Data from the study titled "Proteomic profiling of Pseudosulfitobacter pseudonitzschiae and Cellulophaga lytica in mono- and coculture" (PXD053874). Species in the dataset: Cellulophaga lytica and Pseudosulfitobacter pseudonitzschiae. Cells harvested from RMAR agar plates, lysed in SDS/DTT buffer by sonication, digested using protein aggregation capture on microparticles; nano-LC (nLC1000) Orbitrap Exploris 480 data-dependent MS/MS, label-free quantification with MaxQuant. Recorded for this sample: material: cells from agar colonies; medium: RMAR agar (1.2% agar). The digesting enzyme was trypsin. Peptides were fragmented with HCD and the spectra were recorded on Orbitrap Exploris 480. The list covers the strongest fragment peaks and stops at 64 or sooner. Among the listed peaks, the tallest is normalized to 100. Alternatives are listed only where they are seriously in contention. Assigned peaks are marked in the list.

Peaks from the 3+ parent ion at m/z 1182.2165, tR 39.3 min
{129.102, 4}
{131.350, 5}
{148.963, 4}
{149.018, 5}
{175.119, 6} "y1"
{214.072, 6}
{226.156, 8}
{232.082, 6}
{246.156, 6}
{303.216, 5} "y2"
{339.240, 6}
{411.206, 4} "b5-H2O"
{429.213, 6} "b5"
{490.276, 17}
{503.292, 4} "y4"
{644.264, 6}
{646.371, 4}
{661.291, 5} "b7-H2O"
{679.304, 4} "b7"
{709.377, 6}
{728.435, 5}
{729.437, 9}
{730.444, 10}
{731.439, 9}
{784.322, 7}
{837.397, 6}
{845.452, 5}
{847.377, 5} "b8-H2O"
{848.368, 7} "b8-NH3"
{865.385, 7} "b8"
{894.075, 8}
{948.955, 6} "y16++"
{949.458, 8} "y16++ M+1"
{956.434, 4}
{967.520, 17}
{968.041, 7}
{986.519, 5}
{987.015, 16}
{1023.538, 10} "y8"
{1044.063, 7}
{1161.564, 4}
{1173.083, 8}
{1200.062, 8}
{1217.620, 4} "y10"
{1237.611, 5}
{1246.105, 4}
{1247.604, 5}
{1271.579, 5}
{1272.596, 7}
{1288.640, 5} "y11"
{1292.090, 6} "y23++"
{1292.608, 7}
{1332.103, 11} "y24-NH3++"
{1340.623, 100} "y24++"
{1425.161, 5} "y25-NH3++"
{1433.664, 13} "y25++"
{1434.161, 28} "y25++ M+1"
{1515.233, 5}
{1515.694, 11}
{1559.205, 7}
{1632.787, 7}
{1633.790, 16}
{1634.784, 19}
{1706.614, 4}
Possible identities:
1. SNGGLSYWPGQSNANDWGTTYAGHFMLEAEKR, probability 90%
Calculated mass: 3543.5902 Da | Precursor mass error: +10.6 ppm | Cleavages seen: 11 of 31 | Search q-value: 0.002 | Taxon: Cellulophaga lytica